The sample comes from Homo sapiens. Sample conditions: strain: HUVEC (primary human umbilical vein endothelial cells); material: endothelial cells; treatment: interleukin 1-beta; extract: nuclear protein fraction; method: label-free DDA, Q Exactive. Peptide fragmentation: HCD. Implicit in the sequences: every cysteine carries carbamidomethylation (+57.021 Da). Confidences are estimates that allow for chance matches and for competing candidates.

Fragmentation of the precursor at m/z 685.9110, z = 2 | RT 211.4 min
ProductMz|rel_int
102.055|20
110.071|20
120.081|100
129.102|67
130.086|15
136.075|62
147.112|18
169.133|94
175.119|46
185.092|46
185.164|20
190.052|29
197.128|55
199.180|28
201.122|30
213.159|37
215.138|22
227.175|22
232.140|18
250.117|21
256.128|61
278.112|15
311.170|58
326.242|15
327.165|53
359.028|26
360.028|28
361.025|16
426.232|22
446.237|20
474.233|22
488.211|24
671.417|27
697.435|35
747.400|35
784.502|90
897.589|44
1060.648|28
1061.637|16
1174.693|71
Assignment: PVNYILQVLVGR 99%
Elemental formula: C64H107N17O16 | Intensity explained: 53% | Bonds covered: 7 of 11 | Protein's organism: Homo sapiens | Order not shown by the fragments: P1-V2, Q7-V10
Fragment assignments: 175.119: y1; 232.140: y2; 671.417: y6; 784.502: y7; 897.589: y8; 1060.648: y9; 1174.693: y10; 197.128: b2; 311.170: b3; 474.233: b4; 169.133: a2; 446.237: a4; 185.164: VL-CO internal; 199.180: IL-CO internal; 213.159: VL internal; 227.175: IL internal; 250.117: NY-CO internal; 278.112: NY internal; 136.075: imm(Y)